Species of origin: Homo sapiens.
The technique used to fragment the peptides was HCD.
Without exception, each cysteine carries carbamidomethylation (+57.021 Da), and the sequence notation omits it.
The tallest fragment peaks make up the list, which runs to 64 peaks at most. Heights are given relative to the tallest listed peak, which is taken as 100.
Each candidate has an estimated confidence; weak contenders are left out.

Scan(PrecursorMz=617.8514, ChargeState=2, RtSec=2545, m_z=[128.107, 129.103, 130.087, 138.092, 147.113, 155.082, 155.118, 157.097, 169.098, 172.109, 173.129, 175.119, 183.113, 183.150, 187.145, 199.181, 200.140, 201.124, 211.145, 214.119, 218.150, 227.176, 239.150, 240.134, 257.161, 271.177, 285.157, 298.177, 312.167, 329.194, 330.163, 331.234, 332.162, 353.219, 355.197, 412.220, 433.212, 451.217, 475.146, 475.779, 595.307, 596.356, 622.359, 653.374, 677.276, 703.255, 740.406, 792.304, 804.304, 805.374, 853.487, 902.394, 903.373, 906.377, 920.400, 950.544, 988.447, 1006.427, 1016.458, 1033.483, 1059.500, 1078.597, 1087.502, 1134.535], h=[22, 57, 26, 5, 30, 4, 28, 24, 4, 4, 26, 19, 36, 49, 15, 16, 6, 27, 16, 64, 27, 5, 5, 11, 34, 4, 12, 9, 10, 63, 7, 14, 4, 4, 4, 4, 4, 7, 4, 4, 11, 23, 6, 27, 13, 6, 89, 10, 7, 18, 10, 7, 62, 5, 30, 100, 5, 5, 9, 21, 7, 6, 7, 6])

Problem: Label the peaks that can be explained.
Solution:
  129.10 a2
  155.08 int GP
  157.10 b2
  169.10 int AP
  173.13 int IS-CO
  175.12 y1
  183.11 int IS-H2O
  183.15 int PI-CO
  201.12 int IS
  211.15 int PI
  214.12 b3
  257.16 a4
  285.16 b4
  298.18 int PIS
  312.17 y3-NH3
  329.19 y3
  355.20 int PISG
  475.78 y10(2+)
  596.36 y6
  653.37 y7
  740.41 y8
  853.49 y9
  950.54 y10
  1078.60 y12

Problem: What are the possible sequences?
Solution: {"GVGAPISGPGIPGR": "firm"}

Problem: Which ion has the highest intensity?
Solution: That peak, m/z 950.544, is y10: the last 10 residues (PISGPGIPGR), charge 1+.

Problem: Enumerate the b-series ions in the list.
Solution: b2, b3 and b4.

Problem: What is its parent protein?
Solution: Chitinase-3-like protein 1 (CHI3L1, P36222), residues 273 to 286.

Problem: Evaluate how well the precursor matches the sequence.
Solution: The deviation from the calculated m/z of 617.8488 is +4.3 ppm.